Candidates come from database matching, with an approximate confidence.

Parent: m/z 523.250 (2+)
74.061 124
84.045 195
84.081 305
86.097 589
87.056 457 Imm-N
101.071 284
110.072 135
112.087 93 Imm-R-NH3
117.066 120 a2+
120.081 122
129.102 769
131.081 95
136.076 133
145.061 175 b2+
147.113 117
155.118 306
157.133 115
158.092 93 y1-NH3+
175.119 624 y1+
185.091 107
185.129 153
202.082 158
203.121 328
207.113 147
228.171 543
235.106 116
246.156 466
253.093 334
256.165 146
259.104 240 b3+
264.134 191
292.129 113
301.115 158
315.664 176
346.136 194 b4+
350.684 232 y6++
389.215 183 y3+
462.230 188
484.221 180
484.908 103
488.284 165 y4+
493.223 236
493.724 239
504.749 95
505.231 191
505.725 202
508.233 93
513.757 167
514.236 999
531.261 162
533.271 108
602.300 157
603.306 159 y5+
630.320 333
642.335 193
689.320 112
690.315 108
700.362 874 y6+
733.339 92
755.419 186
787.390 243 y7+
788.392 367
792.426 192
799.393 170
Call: SGNSPDVVDR
Conf.: very strong, 99%
Modifications: none
Elemental formula: C41H68N14O18
Explained intensity: 25%
Bond coverage: 7 of 9
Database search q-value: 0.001
Measured neutral mass: 1044.485 Da
Cleavage: one end was not made by the enzyme

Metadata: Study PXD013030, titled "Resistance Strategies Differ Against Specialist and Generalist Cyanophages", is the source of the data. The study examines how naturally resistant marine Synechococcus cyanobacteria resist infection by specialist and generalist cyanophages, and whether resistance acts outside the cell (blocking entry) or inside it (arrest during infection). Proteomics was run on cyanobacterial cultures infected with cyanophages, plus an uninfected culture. Proteolysis was carried out with trypsin. The spectra come from Q Exactive, and fragmentation was by HCD.